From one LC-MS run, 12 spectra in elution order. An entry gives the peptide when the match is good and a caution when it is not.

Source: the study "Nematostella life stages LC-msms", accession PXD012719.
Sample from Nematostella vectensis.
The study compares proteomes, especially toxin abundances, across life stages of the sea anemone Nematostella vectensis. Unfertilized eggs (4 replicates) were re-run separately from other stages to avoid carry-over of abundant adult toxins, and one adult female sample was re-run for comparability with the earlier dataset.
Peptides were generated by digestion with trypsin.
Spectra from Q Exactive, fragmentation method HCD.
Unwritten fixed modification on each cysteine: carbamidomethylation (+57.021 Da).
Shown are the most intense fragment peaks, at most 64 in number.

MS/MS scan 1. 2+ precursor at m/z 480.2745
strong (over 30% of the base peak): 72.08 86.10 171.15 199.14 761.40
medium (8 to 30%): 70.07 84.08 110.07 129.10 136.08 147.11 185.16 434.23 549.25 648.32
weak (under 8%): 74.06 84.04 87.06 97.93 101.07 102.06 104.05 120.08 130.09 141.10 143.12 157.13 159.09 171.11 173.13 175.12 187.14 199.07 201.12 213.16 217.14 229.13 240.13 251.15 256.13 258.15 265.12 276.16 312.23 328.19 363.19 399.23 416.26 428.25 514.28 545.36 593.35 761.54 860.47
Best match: VVEEDKLK
Chance of being right: 30%
Matched peaks: 72.08 V immonium, 84.04 E-H2O immonium, 84.08 K-NH3 immonium, 86.10 L/I immonium, 102.06 E immonium, 129.10 y1-H2O, 130.09 y1-NH3, 147.11 y1, 171.15 a2, 199.14 b2, 328.19 b3, 761.40 y6, 860.47 y7

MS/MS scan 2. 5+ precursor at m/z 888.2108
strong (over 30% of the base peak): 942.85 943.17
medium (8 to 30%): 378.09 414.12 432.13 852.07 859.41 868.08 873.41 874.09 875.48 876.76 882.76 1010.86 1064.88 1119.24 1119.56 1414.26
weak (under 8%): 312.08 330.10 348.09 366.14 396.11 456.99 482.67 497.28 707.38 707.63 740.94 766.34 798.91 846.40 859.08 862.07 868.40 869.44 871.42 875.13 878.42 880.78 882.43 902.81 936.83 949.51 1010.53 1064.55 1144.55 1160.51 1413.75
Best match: not identified

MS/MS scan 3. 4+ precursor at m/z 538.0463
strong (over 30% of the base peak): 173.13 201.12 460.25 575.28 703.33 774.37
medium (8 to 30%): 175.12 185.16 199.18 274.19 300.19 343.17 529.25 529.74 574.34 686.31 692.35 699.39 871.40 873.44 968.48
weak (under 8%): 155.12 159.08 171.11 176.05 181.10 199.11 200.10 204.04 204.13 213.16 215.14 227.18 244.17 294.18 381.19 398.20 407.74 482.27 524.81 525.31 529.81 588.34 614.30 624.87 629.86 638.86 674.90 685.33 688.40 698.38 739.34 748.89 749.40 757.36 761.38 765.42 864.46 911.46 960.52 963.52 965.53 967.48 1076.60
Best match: no reliable match

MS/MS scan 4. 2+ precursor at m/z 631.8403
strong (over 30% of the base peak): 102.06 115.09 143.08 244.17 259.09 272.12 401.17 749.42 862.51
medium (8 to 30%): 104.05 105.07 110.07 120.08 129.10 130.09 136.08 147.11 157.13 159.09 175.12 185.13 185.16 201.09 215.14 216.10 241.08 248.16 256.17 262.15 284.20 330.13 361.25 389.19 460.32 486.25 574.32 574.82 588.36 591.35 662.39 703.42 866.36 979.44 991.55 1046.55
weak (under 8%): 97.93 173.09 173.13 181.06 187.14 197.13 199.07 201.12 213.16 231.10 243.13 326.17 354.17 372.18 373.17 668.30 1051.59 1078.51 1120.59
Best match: not identified

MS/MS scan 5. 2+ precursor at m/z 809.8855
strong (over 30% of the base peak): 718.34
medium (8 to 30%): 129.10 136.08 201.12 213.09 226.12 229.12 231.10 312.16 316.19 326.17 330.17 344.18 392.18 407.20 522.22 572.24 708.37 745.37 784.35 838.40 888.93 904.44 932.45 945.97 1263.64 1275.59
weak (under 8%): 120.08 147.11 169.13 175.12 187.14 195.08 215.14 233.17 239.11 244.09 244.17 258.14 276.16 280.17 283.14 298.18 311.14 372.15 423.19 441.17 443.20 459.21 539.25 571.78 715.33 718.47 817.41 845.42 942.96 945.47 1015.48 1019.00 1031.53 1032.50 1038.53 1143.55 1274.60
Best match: not identified

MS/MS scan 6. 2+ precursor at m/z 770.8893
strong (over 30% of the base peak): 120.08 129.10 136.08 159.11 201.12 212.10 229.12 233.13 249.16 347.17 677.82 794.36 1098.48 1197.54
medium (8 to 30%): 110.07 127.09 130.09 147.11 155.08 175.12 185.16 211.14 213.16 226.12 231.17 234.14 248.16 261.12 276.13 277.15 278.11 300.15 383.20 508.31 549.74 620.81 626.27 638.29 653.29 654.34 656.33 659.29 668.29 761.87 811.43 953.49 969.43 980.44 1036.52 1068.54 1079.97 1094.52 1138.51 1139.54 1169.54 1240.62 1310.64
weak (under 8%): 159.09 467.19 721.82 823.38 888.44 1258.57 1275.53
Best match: not identified

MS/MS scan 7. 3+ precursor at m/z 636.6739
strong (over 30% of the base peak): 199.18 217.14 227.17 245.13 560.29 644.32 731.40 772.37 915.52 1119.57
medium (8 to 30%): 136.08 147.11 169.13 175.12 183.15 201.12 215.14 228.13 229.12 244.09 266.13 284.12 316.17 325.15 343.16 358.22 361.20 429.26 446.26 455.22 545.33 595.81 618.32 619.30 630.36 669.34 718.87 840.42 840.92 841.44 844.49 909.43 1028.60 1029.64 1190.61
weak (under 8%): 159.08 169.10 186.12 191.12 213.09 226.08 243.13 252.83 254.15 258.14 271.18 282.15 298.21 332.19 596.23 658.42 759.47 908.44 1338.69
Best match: no confident match

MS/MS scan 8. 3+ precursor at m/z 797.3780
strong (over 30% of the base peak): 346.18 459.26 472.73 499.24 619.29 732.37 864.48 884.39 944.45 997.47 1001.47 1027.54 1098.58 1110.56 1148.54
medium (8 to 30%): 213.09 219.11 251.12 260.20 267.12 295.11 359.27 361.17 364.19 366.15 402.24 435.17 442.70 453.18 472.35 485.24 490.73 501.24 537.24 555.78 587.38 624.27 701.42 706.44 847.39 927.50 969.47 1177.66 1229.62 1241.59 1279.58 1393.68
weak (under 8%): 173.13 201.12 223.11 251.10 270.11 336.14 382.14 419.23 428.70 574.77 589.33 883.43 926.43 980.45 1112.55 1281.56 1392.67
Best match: unknown

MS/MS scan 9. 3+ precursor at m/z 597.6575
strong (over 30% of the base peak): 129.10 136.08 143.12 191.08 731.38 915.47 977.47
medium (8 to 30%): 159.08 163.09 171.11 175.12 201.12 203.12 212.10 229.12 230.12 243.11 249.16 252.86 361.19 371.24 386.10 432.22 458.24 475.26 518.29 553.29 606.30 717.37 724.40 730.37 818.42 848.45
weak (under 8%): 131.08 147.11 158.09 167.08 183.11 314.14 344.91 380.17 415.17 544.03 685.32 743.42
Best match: no confident match

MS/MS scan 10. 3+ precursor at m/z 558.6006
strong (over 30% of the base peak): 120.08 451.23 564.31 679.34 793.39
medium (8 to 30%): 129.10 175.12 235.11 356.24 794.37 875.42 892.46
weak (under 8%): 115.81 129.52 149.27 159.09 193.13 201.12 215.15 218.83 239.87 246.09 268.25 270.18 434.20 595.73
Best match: not identified

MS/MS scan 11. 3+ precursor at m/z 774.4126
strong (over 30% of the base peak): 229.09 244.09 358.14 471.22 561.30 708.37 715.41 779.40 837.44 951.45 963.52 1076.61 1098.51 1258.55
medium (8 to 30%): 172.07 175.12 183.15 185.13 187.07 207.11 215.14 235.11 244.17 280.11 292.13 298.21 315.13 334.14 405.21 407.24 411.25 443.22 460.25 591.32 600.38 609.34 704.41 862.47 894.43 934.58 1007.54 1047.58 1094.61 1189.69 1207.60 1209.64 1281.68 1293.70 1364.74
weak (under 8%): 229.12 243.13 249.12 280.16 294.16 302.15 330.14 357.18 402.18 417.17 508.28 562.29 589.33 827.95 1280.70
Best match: no reliable match

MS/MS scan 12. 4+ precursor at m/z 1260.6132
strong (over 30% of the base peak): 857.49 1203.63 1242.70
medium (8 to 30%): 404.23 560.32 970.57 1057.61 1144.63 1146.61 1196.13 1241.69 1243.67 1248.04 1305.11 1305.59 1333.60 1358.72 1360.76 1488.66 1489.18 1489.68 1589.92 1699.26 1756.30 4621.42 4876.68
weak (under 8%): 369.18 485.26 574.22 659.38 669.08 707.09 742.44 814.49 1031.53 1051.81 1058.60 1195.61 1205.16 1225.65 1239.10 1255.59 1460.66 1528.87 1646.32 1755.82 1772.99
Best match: no confident match